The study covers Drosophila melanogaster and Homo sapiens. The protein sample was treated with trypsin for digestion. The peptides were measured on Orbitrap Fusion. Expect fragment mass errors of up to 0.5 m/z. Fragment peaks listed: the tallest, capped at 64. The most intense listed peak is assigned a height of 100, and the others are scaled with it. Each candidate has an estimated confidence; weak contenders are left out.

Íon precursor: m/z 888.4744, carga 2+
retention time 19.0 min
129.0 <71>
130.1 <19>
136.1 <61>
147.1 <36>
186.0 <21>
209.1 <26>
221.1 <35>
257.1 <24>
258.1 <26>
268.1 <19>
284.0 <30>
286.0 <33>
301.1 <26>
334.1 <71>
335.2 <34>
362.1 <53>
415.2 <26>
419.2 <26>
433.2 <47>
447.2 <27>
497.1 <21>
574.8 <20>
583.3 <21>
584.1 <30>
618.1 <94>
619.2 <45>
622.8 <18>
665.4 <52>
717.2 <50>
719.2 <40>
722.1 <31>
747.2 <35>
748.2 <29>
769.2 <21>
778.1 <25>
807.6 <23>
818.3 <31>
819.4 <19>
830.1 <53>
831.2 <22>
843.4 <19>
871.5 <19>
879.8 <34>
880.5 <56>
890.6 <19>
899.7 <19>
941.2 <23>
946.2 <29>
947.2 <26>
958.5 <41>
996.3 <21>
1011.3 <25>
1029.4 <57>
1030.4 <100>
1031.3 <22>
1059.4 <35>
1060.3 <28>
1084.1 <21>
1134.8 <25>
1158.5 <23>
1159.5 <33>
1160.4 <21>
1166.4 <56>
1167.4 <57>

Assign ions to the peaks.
{"y1": 147.1, "y3": 362.1, "y4": 433.2, "y6": 618.1, "y7": 717.2, "y8": 830.1, "y9": 958.5, "y10": 1029.4, "y11": 1166.4, "y12++": 665.4, "y13++": 722.1, "b2": 221.1, "b3": 334.1, "b4": 447.2, "b6": 747.2, "b7": 818.3, "b8": 946.2, "b9": 1059.4, "b10": 1158.5, "y1-H2O": 129.0, "y2-H2O": 257.1, "y2-NH3": 258.1, "a4": 419.2, "precursor-H2O++": 879.8, "y6 isotope": 619.2, "b7 isotope": 819.4, "y8 isotope": 831.2, "b9 isotope": 1060.3}

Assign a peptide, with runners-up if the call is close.
YGLIYHAQLVGQASQK
ID confidence: very high

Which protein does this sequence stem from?
Nucleolar protein 58 (nop5, Q9VM69, Drosophila melanogaster), residues 339 to 354 (not unique: other genes encoding it, 1).

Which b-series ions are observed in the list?
b2, b3, b4, b6, b7, b8, b9 and b10.

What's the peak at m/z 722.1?
m/z 722.1 is due to y13++, that is, the last 13 residues (IYHAQLVGQASQK), charge 2+.

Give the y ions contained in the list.
y1, y3, y4, y6, y7, y8, y9, y10, y11, y12 and y13.